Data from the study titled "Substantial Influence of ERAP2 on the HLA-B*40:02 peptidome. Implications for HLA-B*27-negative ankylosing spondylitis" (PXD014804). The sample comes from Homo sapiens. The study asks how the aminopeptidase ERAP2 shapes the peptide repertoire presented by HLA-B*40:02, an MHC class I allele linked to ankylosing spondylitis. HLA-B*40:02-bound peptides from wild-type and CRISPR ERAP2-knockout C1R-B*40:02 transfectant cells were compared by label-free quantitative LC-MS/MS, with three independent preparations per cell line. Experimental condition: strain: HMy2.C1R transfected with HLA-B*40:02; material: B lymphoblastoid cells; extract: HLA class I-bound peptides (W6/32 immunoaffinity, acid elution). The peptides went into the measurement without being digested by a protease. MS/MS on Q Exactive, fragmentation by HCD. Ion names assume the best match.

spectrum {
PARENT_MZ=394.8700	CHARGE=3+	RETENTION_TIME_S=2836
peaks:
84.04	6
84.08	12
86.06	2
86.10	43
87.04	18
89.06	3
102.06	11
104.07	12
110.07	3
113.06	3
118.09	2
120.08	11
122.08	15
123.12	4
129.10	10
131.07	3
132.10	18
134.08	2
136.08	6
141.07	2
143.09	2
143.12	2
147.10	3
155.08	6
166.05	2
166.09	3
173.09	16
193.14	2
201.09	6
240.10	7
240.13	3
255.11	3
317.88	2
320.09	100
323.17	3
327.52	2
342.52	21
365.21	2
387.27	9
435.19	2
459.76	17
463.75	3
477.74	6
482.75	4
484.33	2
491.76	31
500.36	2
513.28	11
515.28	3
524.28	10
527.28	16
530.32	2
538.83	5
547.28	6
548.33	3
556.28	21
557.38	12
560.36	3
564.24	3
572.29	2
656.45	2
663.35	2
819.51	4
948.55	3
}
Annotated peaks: {"y1 +M[Oxidation]": 166.05, "y5": 663.35, "y7^2+ +YR": 491.76, "y8^2+ +E": 556.28, "b2 +AE": 201.09, "y4-CH4SO": 484.33, "y4-H2O": 530.32, "y5-H2O^2+": 323.17, "y7-CH4SO^2+": 459.76, "y7-H2O^2+": 482.75, "y8-CH4SO^2+": 524.28, "y8-H2O^2+": 547.28, "a2": 173.09, "EYRD internal": 564.24, "immonium E-H2O": 84.04, "immonium L/I": 86.10, "immonium E": 102.06, "immonium Y": 136.08}
Interpretation: AEYRDIRLM[Oxidation]
Chance of being right: 0.99
Mods: oxidation on M9
Molecular formula: C50H83N15O16S
Calculated monoisotopic mass: 1181.5863 Da
Mass error: +1.6 ppm
Intensity explained: 35%
Cleavages seen: 4 of 8
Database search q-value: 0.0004
Source protein: Proteasome activator complex subunit 1 (PSME1, Q06323)
Residues: 207-215
Organism: Homo sapiens
Observed mass: 1181.588 Da
Stretches of unproven order: Y3-R4, D5-L8